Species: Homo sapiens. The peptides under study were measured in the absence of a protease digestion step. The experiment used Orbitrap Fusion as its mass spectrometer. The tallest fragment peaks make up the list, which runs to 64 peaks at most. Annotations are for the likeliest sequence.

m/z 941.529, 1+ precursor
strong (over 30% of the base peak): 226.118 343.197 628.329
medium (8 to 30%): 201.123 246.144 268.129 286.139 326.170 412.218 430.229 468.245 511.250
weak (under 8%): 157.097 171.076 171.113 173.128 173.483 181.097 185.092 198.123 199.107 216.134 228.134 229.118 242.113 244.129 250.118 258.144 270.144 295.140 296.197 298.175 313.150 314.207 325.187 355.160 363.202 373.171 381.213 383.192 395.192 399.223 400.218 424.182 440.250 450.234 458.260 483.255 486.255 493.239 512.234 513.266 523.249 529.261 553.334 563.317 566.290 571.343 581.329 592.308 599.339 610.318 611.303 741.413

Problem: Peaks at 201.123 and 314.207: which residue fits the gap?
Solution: The step is 113.084; leucine or isoleucine (L/I) has residue mass 113.084 and matches it.

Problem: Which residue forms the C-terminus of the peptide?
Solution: V = valine.

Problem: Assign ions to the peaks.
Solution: internal SP-CO at 157.10, internal PT-CO at 171.11, a(2) at 173.13, internal PT-H2O at 181.10, internal SP at 185.09, internal PQ-CO at 198.12, internal PT at 199.11, b(2) at 201.12, internal PQ at 226.12, y(2)-H2O at 228.13, y(2) at 246.14, internal PTS-H2O at 268.13, internal PTS at 286.14, internal SPQ-H2O at 295.14, internal SPQ at 313.15, b(3) at 314.21, y(3)-H2O at 325.19, y(3) at 343.20, internal PTSP at 383.19, internal IPTS at 399.22, y(4)-H2O at 412.22, y(4) at 430.23, internal PTSPQ at 511.25, y(5)-H2O at 513.27, a(6) at 571.34, b(6)-H2O at 581.33, b(6) at 599.34, y(6)-H2O at 610.32, y(6)-NH3 at 611.30, y(6) at 628.33, y(7) at 741.41

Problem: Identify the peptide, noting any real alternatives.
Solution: SLIPTSPQV
Reliability: confident, 99%
Competing matches: none found

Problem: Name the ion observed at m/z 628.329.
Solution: The m/z 628.329 peak is y(6), meaning the last 6 residues (PTSPQV), charge 1+.

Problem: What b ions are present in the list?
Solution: b2, b3 and b6.

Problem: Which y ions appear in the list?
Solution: y2, y3, y4, y6 and y7.

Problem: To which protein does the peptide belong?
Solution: Protein Smaug homolog 2 (SAMD4B, Q5PRF9), residues 238 to 246.